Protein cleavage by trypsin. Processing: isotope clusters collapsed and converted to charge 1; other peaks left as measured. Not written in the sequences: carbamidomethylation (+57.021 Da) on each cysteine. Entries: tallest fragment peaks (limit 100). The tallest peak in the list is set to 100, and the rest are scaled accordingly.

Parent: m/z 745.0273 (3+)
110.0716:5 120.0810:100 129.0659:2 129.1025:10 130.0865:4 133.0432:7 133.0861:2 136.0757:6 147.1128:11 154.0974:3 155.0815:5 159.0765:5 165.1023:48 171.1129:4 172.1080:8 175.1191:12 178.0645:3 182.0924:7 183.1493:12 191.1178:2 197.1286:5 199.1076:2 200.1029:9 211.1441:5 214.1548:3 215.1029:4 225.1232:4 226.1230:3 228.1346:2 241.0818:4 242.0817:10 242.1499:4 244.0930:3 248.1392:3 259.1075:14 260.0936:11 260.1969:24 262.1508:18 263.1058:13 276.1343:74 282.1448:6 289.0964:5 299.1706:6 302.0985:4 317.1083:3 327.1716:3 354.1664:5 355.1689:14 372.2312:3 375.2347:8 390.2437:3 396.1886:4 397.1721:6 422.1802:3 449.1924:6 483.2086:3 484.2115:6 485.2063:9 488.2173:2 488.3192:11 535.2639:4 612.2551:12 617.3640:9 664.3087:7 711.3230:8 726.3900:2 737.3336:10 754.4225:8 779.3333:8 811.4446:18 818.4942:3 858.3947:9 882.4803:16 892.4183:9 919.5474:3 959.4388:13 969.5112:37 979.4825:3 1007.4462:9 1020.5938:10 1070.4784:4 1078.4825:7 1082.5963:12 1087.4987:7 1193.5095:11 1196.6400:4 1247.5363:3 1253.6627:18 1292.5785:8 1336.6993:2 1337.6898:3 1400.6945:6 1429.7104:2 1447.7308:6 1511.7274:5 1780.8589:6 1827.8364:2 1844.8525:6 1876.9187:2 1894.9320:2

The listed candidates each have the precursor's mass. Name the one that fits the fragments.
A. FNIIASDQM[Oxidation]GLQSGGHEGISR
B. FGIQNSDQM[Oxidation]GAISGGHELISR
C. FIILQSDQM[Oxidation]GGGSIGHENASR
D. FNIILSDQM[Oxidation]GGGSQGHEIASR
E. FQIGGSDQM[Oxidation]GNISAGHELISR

E, peptide FQIGGSDQM[Oxidation]GNISAGHELISR.

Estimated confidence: firm
Peak identities: {"immonium F": 120.0810, "b2": 276.1343, "y9": 969.5112, "y12": 1253.6627, "y7": 811.4446, "y2": 262.1508, "y8": 882.4803, "b2-NH3": 259.1075, "y1": 175.1191, "y10": 1082.5963, "y4": 488.3192, "y5": 617.3640, "y6": 754.4225, "y3": 375.2347, "y18-CH4SO": 1780.8589, "y18": 1844.8525, "y13": 1400.6945, "int(QIG)": 299.1706, "y14-NH3": 1511.7274, "int(SA)": 159.0765, "immonium H": 110.0716, "int(QI)": 242.1499, "y11": 1196.6400, "int(IG)": 171.1129, "a2": 248.1392, "int(DQ)": 244.0930, "int(QI-CO)": 214.1548, "b12-NH3": 1247.5363, "int(GGSD)": 317.1083, "y19 2+": 979.4825, "int(AG)": 129.0659, "y18-NH3": 1827.8364, "y13-CH4SO": 1336.6993, "int(NI)": 228.1346}